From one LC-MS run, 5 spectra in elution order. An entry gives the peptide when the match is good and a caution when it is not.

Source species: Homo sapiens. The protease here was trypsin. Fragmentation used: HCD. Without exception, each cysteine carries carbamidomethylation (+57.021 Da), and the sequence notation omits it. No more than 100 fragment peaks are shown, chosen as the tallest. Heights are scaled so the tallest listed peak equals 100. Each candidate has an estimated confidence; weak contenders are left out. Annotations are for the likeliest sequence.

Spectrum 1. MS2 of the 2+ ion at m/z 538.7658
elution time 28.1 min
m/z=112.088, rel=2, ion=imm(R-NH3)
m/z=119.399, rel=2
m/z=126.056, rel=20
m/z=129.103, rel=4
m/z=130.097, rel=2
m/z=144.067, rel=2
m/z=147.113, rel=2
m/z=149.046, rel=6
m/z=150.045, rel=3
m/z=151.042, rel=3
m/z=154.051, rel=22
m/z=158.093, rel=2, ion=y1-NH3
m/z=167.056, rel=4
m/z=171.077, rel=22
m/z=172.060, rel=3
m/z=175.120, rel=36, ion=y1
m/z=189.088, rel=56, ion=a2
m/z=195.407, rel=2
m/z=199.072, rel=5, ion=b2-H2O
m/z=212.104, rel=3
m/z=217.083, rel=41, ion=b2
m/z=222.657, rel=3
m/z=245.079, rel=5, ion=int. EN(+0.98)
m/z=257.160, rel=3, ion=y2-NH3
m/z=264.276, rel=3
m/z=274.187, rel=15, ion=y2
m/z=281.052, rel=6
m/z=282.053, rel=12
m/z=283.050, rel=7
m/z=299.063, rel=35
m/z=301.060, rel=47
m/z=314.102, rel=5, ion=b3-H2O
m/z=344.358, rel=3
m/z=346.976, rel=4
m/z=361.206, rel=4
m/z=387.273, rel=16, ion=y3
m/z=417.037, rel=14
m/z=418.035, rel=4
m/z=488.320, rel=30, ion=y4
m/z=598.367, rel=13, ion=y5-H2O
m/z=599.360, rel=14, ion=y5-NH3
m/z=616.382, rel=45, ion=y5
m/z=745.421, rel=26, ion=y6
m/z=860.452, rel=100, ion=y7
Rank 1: SEN(+0.98)EQTLVR, probability 99%
Monoisotopic mass: 1075.5146 Da | Precursor error: +2.3 ppm | Intensity explained: 63% | Neutral mass: 1075.517 Da

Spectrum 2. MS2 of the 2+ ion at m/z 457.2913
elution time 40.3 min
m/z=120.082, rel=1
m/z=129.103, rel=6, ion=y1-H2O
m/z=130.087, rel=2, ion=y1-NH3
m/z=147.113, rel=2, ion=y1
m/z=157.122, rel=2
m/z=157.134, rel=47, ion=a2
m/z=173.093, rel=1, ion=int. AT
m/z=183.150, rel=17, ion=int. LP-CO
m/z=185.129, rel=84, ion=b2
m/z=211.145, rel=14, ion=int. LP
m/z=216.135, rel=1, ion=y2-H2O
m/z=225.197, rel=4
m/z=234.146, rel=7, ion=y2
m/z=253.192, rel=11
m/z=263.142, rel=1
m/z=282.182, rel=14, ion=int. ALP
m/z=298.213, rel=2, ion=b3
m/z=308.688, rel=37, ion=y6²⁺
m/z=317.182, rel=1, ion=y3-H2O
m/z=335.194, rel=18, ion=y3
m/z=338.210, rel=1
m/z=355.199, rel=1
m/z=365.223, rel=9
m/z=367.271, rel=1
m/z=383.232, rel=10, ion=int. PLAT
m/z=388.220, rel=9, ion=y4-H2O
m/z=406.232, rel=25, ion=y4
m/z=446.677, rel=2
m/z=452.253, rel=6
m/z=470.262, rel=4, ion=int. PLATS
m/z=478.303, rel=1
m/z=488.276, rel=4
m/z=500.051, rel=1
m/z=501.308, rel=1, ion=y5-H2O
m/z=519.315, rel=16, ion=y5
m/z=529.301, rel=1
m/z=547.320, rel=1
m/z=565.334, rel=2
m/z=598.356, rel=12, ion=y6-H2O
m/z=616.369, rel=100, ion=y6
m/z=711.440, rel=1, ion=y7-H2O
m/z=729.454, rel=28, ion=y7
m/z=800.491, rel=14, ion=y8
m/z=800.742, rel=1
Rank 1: IALPLATSK, probability 99%
Monoisotopic mass: 912.5644 Da | Precursor error: +4.0 ppm | Intensity explained: 90% | Neutral mass: 912.568 Da

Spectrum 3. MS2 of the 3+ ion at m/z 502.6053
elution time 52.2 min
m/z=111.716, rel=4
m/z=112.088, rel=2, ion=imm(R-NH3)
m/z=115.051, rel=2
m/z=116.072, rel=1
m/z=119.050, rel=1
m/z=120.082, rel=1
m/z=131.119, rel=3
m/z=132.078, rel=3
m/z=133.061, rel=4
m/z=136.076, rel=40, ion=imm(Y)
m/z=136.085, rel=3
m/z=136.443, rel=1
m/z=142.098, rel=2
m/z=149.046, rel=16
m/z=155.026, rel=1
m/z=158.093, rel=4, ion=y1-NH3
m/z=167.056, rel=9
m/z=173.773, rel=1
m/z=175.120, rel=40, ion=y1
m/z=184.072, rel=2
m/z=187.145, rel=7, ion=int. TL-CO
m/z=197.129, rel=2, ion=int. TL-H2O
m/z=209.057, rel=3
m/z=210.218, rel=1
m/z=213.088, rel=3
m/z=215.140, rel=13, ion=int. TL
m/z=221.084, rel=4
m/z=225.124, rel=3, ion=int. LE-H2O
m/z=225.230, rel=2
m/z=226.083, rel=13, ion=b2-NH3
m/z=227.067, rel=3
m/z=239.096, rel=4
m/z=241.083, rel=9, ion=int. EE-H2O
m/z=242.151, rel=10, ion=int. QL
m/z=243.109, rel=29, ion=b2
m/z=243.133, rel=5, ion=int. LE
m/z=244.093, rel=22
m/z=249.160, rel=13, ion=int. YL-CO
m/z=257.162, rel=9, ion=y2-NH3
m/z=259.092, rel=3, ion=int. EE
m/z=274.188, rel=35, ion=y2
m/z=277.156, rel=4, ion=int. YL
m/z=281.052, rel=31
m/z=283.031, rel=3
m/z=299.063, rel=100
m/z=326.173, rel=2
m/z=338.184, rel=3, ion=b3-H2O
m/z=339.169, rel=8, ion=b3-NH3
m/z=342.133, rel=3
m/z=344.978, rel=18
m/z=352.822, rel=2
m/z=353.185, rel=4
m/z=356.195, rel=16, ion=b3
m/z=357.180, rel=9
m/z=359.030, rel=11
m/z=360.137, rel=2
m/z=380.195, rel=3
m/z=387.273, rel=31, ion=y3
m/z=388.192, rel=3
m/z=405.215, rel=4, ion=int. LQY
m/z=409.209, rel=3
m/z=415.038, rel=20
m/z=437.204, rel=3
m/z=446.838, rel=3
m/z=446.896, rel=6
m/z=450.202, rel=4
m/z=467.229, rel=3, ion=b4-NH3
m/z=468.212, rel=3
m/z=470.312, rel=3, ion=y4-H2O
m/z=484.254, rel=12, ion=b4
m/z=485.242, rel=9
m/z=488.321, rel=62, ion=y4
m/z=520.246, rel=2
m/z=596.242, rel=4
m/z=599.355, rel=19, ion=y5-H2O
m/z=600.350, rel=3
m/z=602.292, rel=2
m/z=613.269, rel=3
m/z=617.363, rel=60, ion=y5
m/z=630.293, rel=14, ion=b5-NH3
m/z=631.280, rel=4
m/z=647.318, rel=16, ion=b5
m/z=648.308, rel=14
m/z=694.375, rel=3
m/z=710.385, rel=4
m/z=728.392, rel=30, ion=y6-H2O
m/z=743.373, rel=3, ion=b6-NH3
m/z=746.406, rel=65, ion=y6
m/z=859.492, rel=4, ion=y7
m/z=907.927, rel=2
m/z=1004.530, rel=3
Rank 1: NQLQYLEETLVR, probability 99%
Monoisotopic mass: 1504.7886 Da | Precursor error: +3.7 ppm | Intensity explained: 61% | Neutral mass: 1504.794 Da

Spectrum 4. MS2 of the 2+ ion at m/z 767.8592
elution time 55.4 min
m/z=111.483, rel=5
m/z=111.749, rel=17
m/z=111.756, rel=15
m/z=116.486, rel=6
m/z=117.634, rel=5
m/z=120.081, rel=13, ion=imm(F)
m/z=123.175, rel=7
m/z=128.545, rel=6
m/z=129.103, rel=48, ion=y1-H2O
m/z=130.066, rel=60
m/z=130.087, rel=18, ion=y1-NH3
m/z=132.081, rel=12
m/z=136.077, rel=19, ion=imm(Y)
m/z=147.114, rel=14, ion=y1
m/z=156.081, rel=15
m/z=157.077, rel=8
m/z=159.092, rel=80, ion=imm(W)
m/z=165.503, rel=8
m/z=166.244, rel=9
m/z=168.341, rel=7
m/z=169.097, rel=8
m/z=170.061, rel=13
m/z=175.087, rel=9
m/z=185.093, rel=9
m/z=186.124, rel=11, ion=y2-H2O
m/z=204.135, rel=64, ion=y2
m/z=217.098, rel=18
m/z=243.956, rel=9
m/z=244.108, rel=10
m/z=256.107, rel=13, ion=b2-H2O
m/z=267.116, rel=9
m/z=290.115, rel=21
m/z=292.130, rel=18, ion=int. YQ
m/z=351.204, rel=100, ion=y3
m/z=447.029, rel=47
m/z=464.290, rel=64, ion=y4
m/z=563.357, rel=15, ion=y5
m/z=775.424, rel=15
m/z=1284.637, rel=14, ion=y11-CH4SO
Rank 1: WSM(+15.99)YQMEVIFGK, probability 50%; else WSMYQM(+15.99)EVIFGK, probability 35%
The doubt is over which residue is modified.
Neutral mass: 1533.704 Da

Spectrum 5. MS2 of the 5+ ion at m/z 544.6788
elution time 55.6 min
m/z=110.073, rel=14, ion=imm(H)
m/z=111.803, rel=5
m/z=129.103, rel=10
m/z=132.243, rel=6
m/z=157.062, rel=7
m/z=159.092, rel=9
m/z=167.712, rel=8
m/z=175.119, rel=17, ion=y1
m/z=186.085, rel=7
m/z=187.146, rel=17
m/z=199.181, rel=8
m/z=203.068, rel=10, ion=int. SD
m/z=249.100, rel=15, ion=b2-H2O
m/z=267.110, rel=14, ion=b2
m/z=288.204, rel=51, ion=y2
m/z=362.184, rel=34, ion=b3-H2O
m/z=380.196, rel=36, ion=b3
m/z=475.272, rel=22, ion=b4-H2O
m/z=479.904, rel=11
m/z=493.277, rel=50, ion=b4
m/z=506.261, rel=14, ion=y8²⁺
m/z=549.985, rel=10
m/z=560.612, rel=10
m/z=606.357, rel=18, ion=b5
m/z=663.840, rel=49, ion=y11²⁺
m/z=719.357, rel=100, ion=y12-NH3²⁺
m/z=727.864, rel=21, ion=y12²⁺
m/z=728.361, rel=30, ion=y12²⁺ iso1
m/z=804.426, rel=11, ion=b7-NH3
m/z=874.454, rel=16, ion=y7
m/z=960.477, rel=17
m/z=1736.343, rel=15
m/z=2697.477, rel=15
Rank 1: EHLLLQSDDTIQDSLHAKEEELR, probability 90%
Monoisotopic mass: 2718.3461 Da | Precursor error: +4.2 ppm | Intensity explained: 77% | Neutral mass: 2718.358 Da